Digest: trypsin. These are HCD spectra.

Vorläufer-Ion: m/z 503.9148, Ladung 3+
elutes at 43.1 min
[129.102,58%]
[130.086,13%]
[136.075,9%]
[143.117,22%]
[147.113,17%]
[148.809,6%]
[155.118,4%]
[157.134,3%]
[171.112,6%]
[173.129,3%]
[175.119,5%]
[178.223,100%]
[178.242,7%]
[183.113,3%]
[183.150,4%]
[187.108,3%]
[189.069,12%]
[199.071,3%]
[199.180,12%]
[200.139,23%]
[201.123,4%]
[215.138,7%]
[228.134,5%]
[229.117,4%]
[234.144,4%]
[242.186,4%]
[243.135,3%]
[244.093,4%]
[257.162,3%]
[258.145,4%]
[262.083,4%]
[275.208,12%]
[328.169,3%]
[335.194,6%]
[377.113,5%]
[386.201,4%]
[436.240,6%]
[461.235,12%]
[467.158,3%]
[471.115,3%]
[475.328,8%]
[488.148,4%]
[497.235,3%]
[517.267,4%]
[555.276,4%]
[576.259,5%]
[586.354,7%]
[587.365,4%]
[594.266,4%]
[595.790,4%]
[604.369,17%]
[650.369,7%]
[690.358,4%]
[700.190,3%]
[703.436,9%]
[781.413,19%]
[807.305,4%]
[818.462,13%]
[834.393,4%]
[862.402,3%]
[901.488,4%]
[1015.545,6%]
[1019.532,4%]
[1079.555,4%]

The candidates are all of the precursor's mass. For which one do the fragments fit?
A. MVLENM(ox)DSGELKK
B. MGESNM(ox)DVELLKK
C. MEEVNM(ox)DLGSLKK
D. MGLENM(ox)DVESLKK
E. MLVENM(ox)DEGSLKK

Choose D, MGLENM(ox)DVESLKK. Matched b and y ions per candidate: 2 for A, 3 for B, 3 for C, 9 for D and 3 for E.

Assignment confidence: firm, 98%
Peak identities: 129.10 is y1-H2O, 130.09 is y1-NH3, 147.11 is y1, 189.07 is b2, 275.21 is y2, 377.11 is internal-NM(ox)D, 475.33 is y4, 586.35 is y5-H2O, 595.79 is y10-H2O(2+), 604.37 is y5, 703.44 is y6, 807.31 is b7, 818.46 is y7, 1015.55 is y9-CH4SO, 1079.56 is y9